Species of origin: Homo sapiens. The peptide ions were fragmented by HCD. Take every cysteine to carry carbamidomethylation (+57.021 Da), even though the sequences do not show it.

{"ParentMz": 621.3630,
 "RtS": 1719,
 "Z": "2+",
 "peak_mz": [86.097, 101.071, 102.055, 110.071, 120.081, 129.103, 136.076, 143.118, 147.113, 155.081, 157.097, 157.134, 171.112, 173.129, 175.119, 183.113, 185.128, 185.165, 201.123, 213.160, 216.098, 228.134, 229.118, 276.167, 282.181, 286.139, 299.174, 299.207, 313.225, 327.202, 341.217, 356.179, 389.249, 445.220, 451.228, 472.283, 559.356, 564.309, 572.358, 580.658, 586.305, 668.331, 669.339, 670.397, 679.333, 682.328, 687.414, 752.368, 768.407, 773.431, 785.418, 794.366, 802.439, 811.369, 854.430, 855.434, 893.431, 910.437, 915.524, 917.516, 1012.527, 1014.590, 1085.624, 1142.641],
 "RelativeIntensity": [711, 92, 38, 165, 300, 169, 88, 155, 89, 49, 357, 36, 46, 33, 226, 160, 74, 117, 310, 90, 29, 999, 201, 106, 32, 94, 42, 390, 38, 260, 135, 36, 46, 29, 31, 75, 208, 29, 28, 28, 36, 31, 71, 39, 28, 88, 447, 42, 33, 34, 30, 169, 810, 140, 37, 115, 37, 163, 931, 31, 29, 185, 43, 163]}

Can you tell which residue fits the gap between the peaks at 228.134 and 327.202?
Gap of 99.068 observed, consistent with residue mass 99.068 for valine (V).

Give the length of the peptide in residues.
A total of 12 residues.

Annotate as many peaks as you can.
| m/z | ion |
|---|---|
| 175.119 | y1 |
| 276.167 | y2 |
| 389.249 | y3 |
| 559.356 | y5 |
| 687.414 | y6 |
| 802.439 | y7 |
| 915.524 | y8 |
| 1014.590 | y9 |
| 1085.624 | y10 |
| 1142.641 | y11 |
| 157.097 | b2 |
| 228.134 | b3 |
| 327.202 | b4 |
| 785.418 | y7-NH3 |
| 129.103 | a2 |
| 299.207 | a4 |
| 143.118 | int. AV-CO |
| 171.112 | int. AV |
| 185.165 | int. VI-CO |
| 201.123 | int. ID-CO |
| 213.160 | int. VI |
| 229.118 | int. ID |
| 341.217 | int. GAVI |
| 86.097 | Imm-L/I |
| 101.071 | Imm-Q |

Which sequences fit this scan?
1) VGAVIDQGLITR (confidence 0.99)